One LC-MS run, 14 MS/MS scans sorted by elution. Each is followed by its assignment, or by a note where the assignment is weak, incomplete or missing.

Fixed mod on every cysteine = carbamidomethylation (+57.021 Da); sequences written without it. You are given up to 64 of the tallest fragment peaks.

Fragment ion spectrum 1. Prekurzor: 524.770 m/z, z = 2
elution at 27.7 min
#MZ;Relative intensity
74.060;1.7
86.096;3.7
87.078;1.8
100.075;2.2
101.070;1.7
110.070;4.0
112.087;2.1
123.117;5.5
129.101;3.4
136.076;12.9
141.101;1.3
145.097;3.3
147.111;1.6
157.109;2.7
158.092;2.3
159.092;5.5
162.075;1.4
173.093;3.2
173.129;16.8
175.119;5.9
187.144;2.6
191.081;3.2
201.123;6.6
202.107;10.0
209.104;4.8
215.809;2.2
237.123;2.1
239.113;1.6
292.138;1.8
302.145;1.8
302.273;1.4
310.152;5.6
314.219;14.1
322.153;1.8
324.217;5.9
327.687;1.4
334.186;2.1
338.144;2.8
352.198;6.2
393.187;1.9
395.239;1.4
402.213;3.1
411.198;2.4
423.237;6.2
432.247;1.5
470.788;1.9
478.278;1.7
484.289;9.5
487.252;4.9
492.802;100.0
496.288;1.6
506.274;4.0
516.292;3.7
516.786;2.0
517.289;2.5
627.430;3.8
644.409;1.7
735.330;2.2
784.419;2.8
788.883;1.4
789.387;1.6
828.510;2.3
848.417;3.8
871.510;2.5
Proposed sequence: TVLTM[Oxidation]PQDK
Probability correct: 90%
Identified fragments:
74.060,a1
86.096,imm L/I
101.070,imm Q
129.101,y1-H2O
147.111,y1
173.129,a2
201.123,b2
487.252,y4
735.330,y6
784.419,y7-CH4SO
848.417,y7

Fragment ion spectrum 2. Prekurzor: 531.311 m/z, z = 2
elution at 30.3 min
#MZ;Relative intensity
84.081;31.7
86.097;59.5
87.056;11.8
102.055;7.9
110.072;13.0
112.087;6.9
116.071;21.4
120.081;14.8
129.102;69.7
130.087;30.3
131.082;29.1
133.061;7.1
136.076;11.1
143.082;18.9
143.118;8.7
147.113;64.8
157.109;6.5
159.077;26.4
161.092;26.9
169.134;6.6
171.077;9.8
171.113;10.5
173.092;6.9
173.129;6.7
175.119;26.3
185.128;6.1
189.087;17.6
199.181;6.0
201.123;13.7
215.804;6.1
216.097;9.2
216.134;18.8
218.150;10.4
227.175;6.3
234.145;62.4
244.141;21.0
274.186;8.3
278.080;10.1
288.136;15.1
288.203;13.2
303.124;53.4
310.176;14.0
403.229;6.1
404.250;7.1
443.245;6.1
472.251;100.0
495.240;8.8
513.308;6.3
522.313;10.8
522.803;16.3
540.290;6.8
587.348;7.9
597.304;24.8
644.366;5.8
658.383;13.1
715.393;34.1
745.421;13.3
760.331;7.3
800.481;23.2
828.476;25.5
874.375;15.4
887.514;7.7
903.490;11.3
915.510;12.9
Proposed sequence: RVLMSAGLSK
Probability correct: 90%
Identified fragments:
84.081,imm K-NH3
86.097,imm L/I
112.087,imm R-NH3
129.102,y1-H2O
130.087,y1-NH3
147.113,y1
216.097,int. SAG
216.134,y2-H2O
234.145,y2
404.250,y4
522.803,precursor-NH3 2+
715.393,b7
800.481,a8
828.476,b8
887.514,a9
915.510,b9

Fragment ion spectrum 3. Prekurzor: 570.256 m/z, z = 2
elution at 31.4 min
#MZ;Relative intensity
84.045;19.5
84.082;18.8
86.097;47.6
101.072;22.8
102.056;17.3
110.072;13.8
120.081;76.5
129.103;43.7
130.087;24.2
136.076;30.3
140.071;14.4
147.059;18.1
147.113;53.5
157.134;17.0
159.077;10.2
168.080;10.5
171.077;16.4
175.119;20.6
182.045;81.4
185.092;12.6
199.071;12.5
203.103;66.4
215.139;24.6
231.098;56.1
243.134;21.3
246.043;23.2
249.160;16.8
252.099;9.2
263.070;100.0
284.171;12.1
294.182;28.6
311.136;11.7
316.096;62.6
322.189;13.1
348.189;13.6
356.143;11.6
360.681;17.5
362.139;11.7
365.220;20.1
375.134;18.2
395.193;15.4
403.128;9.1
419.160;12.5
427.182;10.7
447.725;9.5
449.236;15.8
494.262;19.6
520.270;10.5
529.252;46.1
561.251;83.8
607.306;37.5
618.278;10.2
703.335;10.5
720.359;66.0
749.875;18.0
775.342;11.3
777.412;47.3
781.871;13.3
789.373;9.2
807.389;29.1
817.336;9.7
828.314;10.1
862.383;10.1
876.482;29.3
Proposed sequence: QGM[Oxidation]SPEEAFK
Probability correct: 99%
Identified fragments:
84.045,imm E-H2O
84.082,imm K-NH3
101.072,a1
102.056,imm E
120.081,imm F
129.103,y1-H2O
130.087,y1-NH3
147.113,y1
168.080,b2-H2O
294.182,y2
316.096,b3-NH3
348.189,y3-NH3
356.143,int. PEE
360.681,y6 2+
365.220,y3
395.193,y7-H2O 2+
403.128,b4-NH3
427.182,int. PEEA
494.262,y4
561.251,precursor-H2O 2+
703.335,y6-NH3
720.359,y6
789.373,y7-H2O
807.389,y7
828.314,b8-H2O

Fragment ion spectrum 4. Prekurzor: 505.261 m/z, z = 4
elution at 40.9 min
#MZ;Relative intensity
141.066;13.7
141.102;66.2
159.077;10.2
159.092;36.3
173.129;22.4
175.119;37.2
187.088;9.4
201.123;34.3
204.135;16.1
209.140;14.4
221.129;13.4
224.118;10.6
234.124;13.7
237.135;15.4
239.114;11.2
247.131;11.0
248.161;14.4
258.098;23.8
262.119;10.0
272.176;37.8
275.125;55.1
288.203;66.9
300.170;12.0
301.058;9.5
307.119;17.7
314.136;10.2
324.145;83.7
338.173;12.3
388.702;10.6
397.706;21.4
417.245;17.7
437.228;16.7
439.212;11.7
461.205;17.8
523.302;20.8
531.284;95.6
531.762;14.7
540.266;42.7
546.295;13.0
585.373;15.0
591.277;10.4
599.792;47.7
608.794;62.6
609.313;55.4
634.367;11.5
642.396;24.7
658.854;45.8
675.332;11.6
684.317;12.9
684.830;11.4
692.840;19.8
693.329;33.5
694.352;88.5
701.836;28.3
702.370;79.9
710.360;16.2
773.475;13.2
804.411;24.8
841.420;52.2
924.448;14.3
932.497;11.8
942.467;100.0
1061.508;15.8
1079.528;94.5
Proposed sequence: ADIEGIM[Oxidation]DKDGSKGPTLVR
Probability correct: 60%
Identified fragments:
159.077,a2
175.119,y1
585.373,y5
642.396,y6
710.360,y13 2+

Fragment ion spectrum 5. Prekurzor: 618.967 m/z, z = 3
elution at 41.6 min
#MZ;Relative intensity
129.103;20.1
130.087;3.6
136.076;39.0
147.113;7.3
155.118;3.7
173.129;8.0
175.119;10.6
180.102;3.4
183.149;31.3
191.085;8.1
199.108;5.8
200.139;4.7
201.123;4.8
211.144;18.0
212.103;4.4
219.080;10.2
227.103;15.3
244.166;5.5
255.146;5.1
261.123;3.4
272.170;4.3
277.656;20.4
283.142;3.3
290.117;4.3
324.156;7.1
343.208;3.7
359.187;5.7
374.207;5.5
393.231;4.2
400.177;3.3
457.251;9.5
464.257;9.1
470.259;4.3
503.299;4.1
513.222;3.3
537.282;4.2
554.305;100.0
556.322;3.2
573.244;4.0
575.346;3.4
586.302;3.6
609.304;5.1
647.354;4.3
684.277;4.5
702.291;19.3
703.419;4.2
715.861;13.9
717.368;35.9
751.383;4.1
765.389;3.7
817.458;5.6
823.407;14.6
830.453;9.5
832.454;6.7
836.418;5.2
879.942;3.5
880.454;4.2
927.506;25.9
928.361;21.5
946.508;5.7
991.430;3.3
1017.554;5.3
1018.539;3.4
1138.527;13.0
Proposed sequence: AKEDEEPEPLYPNAPR
Probability correct: 99%
Identified fragments:
136.076,imm Y
175.119,y1
183.149,int. PL-CO
199.108,int. EP-CO
200.139,b2
211.144,int. PL
212.103,int. PN
227.103,int. EP
255.146,y2-NH3
261.123,int. YP
272.170,y2
277.656,y5 2+
283.142,int. PNA
324.156,int. PEP
343.208,y3
359.187,y6 2+
374.207,int. PLY
400.177,b7 2+
457.251,y4
464.257,y8 2+
513.222,b9 2+
537.282,y5-NH3
554.305,y5
573.244,b5
684.277,b6-H2O
702.291,b6
717.368,y6
830.453,y7
927.506,y8
1138.527,b10
Likely also present: M[Oxidation]AAEAVVQCIK (2+, m/z 618.31): y1 147.113, b2 219.080, b3 290.117, y5 647.354, y7 817.458, y8 946.508

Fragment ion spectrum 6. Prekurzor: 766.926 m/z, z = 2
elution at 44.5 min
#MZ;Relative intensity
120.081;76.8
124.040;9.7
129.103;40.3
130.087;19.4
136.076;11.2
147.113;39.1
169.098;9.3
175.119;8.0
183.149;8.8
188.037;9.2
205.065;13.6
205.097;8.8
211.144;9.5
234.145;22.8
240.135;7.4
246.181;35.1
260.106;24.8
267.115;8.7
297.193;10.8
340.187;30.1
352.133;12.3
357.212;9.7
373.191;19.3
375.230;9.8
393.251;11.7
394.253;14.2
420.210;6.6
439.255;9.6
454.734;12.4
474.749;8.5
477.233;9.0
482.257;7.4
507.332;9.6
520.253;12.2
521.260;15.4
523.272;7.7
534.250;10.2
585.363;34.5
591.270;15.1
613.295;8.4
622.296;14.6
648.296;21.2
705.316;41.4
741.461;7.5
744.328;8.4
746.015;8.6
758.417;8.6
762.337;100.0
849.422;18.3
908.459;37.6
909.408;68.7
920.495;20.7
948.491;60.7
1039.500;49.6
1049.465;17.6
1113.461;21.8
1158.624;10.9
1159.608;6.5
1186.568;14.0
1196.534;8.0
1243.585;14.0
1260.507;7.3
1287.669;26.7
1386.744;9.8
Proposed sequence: RVGGSTYQVPIEVK
Probability correct: 90%
Identified fragments:
129.103,y1-H2O
130.087,y1-NH3
136.076,imm Y
147.113,y1
246.181,y2
340.187,int. PIE
357.212,y3-H2O
439.255,int. VPIE
474.749,b9 2+
523.272,b10 2+
585.363,y5
758.417,precursor-NH3 2+
849.422,b8
920.495,a9
948.491,b9
1158.624,b11
1287.669,b12
1386.744,b13
Likely also present: KPAPAASGGGGGMFGM[Oxidation]FGGGGGGGESK (3+, m/z 767.01): y2 234.145, b3 297.193, y4 420.210, y5 477.233, y6 534.250, y7 591.270, y8 648.296, y9 705.316, y10 762.337, b12 908.459, y11 909.408, b13 1039.500, y13 1113.461, b14 1186.568, b15 1243.585

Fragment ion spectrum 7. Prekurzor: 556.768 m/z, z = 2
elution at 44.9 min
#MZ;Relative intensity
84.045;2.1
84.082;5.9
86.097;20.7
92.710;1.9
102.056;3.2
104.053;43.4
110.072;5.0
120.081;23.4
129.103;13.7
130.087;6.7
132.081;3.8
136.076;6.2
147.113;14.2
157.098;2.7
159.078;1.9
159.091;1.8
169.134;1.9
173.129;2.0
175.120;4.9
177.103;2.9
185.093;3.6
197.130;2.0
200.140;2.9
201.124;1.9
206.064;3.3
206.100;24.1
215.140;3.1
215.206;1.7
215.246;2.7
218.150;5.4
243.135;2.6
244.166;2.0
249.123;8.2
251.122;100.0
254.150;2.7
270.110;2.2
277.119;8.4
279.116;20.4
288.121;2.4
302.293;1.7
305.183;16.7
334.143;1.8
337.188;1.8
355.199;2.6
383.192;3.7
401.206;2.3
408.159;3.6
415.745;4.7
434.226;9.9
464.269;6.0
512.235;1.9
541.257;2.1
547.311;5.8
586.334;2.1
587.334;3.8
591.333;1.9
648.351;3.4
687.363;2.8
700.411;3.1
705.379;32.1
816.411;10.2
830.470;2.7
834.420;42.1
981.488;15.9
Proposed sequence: MFEGTLESAK
Probability correct: 99%
Identified fragments:
84.045,imm E-H2O
84.082,imm K-NH3
86.097,imm L/I
102.056,imm E
104.053,imm M
120.081,imm F
129.103,y1-H2O
130.087,y1-NH3
147.113,y1
159.078,int. GT
197.130,int. TL-H2O
200.140,y2-H2O
201.124,y2-NH3
215.140,int. TL
218.150,y2
243.135,int. LE
249.123,int. FE-CO
251.122,a2
270.110,int. EGT-H2O
277.119,int. FE
279.116,b2
288.121,int. EGT
305.183,y3
401.206,int. EGTL
408.159,b3
434.226,y4
547.311,y5
648.351,y6
687.363,y7-H2O
705.379,y7
816.411,y8-H2O
834.420,y8
981.488,y9

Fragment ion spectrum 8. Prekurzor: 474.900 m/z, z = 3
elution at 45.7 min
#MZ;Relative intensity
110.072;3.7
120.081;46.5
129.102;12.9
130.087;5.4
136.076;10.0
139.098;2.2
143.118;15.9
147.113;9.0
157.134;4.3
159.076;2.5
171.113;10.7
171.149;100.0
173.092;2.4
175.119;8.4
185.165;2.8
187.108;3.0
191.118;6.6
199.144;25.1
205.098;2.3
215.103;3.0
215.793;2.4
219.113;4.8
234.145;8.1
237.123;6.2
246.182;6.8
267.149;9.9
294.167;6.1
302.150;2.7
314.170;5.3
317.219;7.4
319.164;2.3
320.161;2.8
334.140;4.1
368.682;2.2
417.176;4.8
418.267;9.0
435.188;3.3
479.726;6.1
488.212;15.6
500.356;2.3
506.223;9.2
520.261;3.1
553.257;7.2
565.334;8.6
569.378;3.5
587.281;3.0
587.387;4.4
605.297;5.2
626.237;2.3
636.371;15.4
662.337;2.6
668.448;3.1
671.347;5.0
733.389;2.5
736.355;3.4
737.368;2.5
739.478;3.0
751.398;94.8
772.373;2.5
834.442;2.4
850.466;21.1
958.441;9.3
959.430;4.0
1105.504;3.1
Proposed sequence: VAFFGEGNHMVSK
Probability correct: 99%
Identified fragments:
110.072,imm H
120.081,imm F
129.102,y1-H2O
130.087,y1-NH3
143.118,a2
147.113,y1
171.113,b2
234.145,y2
334.140,int. FGE
479.726,y9 2+
553.257,y10 2+
772.373,y7
958.441,y9
959.430,b9
1105.504,y10
Likely also present: VVDAFTAVK (2+, m/z 475.27): b2 199.144, y2 246.182, b3 314.170, y3 317.219, y4 418.267, y5 565.334, y6 636.371, y7 751.398, y8 850.466

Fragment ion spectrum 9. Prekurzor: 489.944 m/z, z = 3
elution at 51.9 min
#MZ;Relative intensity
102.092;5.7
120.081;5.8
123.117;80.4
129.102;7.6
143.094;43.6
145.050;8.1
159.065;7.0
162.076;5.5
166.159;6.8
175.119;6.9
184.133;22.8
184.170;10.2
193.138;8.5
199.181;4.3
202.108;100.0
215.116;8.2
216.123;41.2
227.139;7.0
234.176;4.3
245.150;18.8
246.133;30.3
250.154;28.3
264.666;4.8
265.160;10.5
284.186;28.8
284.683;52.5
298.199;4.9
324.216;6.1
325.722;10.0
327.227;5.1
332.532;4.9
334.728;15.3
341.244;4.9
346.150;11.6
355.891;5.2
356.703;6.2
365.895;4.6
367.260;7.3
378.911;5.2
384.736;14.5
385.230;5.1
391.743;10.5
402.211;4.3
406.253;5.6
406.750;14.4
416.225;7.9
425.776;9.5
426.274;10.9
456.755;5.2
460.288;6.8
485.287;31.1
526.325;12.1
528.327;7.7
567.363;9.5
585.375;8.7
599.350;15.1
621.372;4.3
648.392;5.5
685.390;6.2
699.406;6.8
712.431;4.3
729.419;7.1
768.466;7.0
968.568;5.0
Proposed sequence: LNAEEAKLPVLDR
Probability correct: 90%
Identified fragments:
175.119,y1
599.350,y5
712.431,y6

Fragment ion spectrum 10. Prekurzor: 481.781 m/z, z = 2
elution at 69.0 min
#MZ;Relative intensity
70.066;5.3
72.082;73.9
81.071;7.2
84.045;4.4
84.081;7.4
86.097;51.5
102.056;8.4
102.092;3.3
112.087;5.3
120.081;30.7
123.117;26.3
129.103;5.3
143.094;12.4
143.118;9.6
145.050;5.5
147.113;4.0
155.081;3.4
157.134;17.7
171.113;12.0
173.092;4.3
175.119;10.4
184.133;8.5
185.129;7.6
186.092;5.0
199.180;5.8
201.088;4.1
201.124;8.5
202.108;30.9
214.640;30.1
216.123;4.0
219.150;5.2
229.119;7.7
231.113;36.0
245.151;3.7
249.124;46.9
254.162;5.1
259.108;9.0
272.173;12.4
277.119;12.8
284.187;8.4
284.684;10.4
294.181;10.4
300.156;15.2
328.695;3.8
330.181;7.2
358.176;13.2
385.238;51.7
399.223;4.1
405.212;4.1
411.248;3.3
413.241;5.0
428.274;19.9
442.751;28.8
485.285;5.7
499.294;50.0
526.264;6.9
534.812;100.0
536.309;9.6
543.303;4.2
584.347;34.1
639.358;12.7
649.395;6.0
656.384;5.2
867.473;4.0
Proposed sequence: EALLLEFK
Probability correct: 90%
Identified fragments:
84.045,imm E-H2O
84.081,imm K-NH3
86.097,imm L/I
102.056,a1
120.081,imm F
129.103,y1-H2O
147.113,y1
173.092,a2
201.088,b2
294.181,y2
405.212,y3-H2O
536.309,y4
649.395,y5

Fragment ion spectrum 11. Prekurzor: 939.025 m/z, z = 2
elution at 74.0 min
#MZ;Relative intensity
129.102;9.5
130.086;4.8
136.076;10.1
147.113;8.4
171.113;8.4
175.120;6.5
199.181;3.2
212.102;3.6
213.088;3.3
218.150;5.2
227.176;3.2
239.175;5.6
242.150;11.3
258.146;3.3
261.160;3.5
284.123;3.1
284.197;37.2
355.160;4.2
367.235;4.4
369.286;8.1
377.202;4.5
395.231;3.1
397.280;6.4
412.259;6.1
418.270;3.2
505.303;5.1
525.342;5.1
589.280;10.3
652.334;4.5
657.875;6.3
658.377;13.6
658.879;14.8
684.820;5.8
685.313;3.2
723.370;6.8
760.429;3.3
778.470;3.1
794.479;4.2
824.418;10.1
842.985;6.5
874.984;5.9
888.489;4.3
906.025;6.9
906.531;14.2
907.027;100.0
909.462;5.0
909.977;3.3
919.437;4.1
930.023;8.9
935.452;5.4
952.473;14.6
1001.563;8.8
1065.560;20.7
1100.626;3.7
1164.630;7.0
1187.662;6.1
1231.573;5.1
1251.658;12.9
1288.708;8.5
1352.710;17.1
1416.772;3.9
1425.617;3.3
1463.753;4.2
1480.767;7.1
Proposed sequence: IGLLQTSVIQTAM[Oxidation]STVAK
Probability correct: 99%
Identified fragments:
129.102,y1-H2O
130.086,y1-NH3
147.113,y1
171.113,b2
218.150,y2
284.197,b3
369.286,a4
397.280,b4
418.270,y4
505.303,y5
525.342,b5
652.334,y6
723.370,y7
794.479,b8-H2O
824.418,y8
907.027,precursor-CH4SO 2+
930.023,precursor-H2O 2+
935.452,y9-NH3
952.473,y9
1001.563,y10-CH4SO
1065.560,y10
1100.626,y11-CH4SO
1164.630,y11
1187.662,y12-CH4SO
1251.658,y12
1288.708,y13-CH4SO
1352.710,y13
1416.772,y14-CH4SO
1463.753,y14-NH3
1480.767,y14

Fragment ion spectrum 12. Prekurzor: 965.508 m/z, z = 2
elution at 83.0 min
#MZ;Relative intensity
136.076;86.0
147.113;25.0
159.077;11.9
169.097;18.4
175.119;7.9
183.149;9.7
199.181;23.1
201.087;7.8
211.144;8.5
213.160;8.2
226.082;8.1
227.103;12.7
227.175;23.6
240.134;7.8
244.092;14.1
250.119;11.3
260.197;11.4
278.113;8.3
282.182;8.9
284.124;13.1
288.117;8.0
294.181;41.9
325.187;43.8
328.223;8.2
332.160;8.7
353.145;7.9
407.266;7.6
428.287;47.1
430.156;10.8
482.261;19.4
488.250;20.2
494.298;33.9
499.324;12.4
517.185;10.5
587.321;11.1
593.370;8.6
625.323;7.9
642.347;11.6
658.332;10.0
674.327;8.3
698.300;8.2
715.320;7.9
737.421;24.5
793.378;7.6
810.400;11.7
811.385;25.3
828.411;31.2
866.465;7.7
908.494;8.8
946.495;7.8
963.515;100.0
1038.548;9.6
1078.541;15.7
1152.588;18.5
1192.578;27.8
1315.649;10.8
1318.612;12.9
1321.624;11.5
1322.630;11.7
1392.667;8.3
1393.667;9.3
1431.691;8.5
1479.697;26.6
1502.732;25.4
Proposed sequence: DRFLVEWENEIAPAIK
Probability correct: 90%
Identified fragments:
147.113,y1
260.197,y2
428.287,y4
499.324,y5
1318.612,b10
1431.691,b11
1502.732,b12
Likely also present: ILTANEGEPLNYVSAENDPEGSVSIFK (3+, m/z 965.14): b2 227.175, y2 294.181, b3 328.223, y3 407.266, y4 494.298, y5 593.370, b6 642.347, y7 737.421, b8 828.411, y8 866.465, y9 963.515, b10 1038.548, y10 1078.541, b11 1152.588, y11 1192.578, b12 1315.649, y12 1321.624, y13 1392.667, y14 1479.697

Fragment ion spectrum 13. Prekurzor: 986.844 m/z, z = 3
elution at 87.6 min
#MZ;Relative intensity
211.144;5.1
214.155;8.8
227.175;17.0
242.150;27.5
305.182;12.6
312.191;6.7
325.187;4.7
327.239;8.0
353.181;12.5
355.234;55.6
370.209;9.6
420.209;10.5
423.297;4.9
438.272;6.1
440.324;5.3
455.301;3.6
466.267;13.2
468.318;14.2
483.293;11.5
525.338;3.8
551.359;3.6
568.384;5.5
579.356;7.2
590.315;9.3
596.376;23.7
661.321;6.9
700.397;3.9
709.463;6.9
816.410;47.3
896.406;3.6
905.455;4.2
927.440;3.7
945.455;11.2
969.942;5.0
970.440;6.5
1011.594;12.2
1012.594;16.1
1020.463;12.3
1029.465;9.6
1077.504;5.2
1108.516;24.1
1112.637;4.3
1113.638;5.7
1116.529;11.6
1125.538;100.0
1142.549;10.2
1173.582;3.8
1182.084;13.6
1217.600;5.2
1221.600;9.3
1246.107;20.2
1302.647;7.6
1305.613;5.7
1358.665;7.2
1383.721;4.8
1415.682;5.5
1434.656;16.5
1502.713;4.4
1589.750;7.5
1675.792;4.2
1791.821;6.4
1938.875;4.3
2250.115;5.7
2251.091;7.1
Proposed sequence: LLQLGAIPLTFSDSSGHIYEPEGIDSAK
Probability correct: 99%
Identified fragments:
211.144,int. IP
214.155,int. LQ-CO
227.175,b2
242.150,int. LQ
305.182,y3
312.191,int. PLT
327.239,a3
355.234,b3
370.209,int. QLGA
420.209,y4
440.324,a4
468.318,b4
525.338,b5
568.384,a6
579.356,b6-NH3
590.315,y6
596.376,b6
661.321,int. PLTFSD
709.463,b7
816.410,y8
896.406,y17 2+
927.440,y9-H2O
945.455,y9
969.942,y18 2+
970.440,y18 2+ 13C
1020.463,y19 2+
1108.516,y10
1116.529,y21-H2O 2+
1125.538,y21 2+
1182.084,y22 2+
1217.600,y23 2+
1221.600,y11
1246.107,y24 2+
1302.647,y25 2+
1358.665,y12
1415.682,y13
1502.713,y14
1589.750,y15
1791.821,y17
1938.875,y18

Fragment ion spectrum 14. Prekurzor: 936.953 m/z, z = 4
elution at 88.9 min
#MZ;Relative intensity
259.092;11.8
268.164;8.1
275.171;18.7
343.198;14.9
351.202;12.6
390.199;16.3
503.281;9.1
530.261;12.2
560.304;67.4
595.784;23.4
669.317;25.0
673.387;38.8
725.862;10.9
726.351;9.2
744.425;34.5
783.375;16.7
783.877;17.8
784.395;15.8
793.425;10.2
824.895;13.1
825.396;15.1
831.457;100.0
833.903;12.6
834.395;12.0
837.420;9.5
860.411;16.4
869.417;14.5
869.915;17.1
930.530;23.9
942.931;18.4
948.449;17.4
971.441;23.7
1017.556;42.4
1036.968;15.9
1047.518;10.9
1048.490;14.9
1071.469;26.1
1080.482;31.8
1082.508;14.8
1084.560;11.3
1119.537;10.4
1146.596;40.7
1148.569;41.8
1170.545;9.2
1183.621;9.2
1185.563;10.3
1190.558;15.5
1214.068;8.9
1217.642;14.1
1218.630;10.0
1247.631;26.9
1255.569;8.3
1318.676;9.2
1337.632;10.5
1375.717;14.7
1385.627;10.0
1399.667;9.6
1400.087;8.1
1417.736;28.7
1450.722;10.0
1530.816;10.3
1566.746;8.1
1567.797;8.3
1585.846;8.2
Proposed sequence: LGLM[Oxidation]DHLHDAAFLDTAM[Oxidation]GMSPLGTAESVSALGLDGAK
Probability correct: 95%
Identified fragments:
268.164,int. PLG
275.171,y3
390.199,y4
503.281,y5
560.304,y6
595.784,b11 2+
669.317,b12 2+
673.387,y7
725.862,b13 2+
744.425,y8
783.375,b14 2+
783.877,b14 2+ 13C
793.425,y17 2+
824.895,b15-H2O 2+
825.396,b15-H2O 2+ 13C
831.457,y9
833.903,b15 2+
860.411,b16-H2O 2+
869.417,b16 2+
869.915,b16 2+ 13C
930.530,y10
942.931,b17 2+
971.441,b18 2+
1017.556,y11
1036.968,b19 2+
1048.490,b9
1071.469,b20-H2O 2+
1080.482,b20 2+
1119.537,b10
1146.596,y12
1185.563,b22 2+
1190.558,b11
1214.068,b23 2+
1217.642,y13
1255.569,b24-H2O 2+
1318.676,y14
1337.632,b12
1375.717,y15
1450.722,b13
1585.846,y17
Likely also present: GSVVLGLVTVTM[Oxidation]AVGYYK (2+, m/z 937.01): b4 343.198, y4 530.261, y8 948.449, y9 1047.518, y10 1148.569, y11 1247.631, y13 1417.736, y14 1530.816

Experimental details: Sample: Ectocarpus siliculosus. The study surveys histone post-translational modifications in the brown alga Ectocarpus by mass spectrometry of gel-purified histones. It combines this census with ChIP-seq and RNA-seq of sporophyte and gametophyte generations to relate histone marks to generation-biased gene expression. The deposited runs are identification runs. Recorded for this sample: strain: Ec32; material: histones from isolated nuclei; extract: acid-extracted histones, SDS-PAGE gel band, protease digest. The peptides result from digestion with trypsin. MS instrument: Q Exactive HF-X | fragmentation: HCD.